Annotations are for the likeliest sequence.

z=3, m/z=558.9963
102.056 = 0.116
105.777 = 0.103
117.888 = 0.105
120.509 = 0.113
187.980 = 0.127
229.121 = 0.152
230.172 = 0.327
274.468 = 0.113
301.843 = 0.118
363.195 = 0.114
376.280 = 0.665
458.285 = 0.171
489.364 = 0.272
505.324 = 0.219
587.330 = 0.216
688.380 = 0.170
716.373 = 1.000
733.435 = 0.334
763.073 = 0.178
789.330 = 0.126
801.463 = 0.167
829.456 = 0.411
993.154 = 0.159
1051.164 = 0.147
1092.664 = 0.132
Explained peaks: 376.28 is y1 +K[TMT6plex]; 489.36 is y2 +L; 733.44 is y4 +DE; 458.29 is b2 +[TMT6plex]-DI; 587.33 is b3 +E; 716.37 is b4 +E; 829.46 is b5 +I; 688.38 is a4; 801.46 is a5; 229.12 is ID internal; 102.06 is Imm-E; 230.17 is intact tag
Candidate: [TMT6plex]-DIEEIIDELK[TMT6plex]
Estimated confidence: very strong, 99%
Other candidates: none in contention
Modifications: a TMT 6/10/11-plex tag on the N-terminus and a TMT 6/10/11-plex tag on K10; Chemical formula: C69[13C]8H129N13[15N]2O25; Calculated mass: 1673.9493 Da; Error: +10.6 ppm; Explained intensity: 70%; From protein: NADH dehydrogenase [ubiquinone] flavoprotein 2, mitochondrial (Ndufv2, Q9D6J6); Position in protein: 199-208

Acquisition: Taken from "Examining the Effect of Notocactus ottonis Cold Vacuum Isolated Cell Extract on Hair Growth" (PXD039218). Topical application of a cactus (Notocactus ottonis) cell extract, minoxidil (positive control) or vehicle was tested for hair growth in mice. Back skin was sampled at 1, 2 and 3 weeks for TMT-based proteomics. Experimental condition: organism: Mus musculus; material: skin; treatment: vehicle (propylene glycol, ethanol, water); time: 1 week; fraction: 4. The proteins underwent trypsin digestion. MS instrument: Q Exactive | fragmentation: HCD.